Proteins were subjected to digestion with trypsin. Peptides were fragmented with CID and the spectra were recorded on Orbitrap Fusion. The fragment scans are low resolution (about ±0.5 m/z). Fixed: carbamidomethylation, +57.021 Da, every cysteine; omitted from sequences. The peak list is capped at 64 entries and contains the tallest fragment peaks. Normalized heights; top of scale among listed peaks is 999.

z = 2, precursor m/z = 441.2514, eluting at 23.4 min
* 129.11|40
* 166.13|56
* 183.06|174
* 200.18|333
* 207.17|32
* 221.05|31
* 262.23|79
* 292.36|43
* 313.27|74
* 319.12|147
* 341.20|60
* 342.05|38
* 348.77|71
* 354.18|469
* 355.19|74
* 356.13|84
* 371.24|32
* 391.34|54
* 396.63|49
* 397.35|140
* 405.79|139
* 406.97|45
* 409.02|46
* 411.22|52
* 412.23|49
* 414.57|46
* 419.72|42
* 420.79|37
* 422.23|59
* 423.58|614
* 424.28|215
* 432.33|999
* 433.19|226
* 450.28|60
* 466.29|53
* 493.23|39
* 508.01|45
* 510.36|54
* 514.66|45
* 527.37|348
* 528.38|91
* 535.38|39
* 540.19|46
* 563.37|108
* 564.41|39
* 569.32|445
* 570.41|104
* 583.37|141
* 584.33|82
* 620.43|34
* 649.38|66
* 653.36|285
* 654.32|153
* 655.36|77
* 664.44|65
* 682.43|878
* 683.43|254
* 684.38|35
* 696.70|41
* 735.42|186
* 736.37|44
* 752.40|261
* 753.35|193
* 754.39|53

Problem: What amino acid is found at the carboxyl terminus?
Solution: Lysine, written K.

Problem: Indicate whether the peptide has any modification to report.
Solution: No reportable modification.

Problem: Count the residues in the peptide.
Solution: Number of residues: 8.

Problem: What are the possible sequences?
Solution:
1. AQLHIGDK (99%)

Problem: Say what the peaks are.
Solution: y6 at 682.43, y5 at 569.32, b2 at 200.18, y6 13C at 683.43, b7 at 735.42, b2-NH3 at 183.06, y3 at 319.12, y7++ at 405.79, b5 at 563.37, y5 13C at 570.41, y2 at 262.23, b3 at 313.27, y6-H2O at 664.44, b4 at 450.28, b7 13C at 736.37, y1-H2O at 129.11, b5 13C at 564.41, a5 at 535.38, b6 at 620.43

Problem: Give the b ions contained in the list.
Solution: b2, b3, b4, b5, b6 and b7.

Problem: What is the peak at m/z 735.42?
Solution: m/z 735.42 is due to b7, that is, the first 7 residues (AQLHIGD), charge 1+.

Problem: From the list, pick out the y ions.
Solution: y2, y3, y5, y6 and y7.

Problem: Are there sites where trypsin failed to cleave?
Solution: No missed sites.